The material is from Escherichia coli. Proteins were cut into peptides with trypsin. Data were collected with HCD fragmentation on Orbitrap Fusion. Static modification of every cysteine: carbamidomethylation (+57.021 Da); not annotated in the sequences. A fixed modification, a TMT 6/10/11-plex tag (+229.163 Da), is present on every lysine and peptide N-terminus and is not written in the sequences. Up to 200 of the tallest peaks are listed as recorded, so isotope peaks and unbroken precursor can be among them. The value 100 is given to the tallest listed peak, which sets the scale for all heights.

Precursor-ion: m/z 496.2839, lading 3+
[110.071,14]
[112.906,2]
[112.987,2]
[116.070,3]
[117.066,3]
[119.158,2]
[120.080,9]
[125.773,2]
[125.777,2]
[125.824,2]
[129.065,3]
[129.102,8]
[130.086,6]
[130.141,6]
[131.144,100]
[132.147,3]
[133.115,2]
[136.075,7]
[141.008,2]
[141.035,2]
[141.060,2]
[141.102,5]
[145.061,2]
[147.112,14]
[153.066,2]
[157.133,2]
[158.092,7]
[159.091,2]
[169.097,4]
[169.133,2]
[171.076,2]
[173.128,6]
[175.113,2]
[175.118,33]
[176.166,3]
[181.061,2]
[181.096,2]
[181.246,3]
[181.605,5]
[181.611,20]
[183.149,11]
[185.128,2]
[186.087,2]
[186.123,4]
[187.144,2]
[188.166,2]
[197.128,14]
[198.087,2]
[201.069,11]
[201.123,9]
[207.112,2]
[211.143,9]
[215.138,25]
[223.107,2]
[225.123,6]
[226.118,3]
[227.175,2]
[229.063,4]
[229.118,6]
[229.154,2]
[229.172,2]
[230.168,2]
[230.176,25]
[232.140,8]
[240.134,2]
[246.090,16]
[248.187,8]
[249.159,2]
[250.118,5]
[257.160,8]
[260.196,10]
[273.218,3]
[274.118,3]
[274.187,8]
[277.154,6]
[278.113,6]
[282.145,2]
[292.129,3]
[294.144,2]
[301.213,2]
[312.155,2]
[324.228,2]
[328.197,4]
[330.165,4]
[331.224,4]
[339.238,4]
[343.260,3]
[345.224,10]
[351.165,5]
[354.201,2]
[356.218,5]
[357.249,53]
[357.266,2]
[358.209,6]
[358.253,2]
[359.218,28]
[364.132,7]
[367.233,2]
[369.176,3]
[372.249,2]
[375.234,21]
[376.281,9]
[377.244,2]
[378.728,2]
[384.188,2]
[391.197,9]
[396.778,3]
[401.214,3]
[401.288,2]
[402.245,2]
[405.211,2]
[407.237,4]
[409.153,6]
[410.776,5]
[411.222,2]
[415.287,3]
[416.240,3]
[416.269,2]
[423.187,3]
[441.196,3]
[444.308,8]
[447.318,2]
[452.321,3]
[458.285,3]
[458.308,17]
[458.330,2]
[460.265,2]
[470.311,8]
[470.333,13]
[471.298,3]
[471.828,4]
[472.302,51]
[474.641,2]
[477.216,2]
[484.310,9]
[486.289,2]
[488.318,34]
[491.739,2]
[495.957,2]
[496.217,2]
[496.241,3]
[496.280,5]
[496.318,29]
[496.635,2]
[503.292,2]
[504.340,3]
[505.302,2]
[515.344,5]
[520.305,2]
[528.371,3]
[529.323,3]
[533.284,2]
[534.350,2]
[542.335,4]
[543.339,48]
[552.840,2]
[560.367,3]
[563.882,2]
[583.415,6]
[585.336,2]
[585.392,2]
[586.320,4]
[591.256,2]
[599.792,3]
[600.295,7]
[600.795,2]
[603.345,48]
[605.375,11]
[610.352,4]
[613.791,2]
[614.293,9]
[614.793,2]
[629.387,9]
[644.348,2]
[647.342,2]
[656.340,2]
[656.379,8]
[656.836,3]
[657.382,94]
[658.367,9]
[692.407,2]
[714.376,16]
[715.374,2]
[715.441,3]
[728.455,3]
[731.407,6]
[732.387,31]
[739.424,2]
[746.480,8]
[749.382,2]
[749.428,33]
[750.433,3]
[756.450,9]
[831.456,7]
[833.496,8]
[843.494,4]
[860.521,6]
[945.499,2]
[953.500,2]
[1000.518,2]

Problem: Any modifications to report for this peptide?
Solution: No, none to report.

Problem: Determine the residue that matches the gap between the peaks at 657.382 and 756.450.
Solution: The match is valine (V): gap 99.068, residue mass 99.068.

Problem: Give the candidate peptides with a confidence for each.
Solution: ELANVQDLTVR (90%)

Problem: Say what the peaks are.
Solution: reporter ion 130.141; reporter ion 131.144; reporter ion M+1 132.147; int(LA-CO) 157.133; y(1)-NH3 158.092; int(TV-CO) 173.128; y(1) 175.118; int(LA) 185.128; int(AN) 186.087; int(LT-CO) 187.144; int(LT-H2O) 197.128; int(TV) 201.123; int(LT) 215.138; int(DL) 229.118; y(2)-NH3 257.160; y(2) 274.187; int(DLT-H2O) 312.155; int(DLT) 330.165; a(1) 331.224; y(3)-NH3 358.209; b(1) 359.218; y(3) 375.234; a(2) 444.308; y(4)-H2O 470.311; y(4)-NH3 471.298; b(2) 472.302; y(4) 488.318; a(3) 515.344; b(3) 543.339; y(5)-H2O 585.336; y(5)-NH3 586.320; y(5) 603.345; a(4) 629.387; b(4) 657.382; y(6)-NH3 714.376; y(6)-NH3 M+1 715.374; a(5) 728.455; y(6) 731.407; b(5)-NH3 739.424; b(5) 756.450

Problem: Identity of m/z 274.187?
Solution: m/z 274.187 = y(2); the last 2 residues (VR), charge 1+.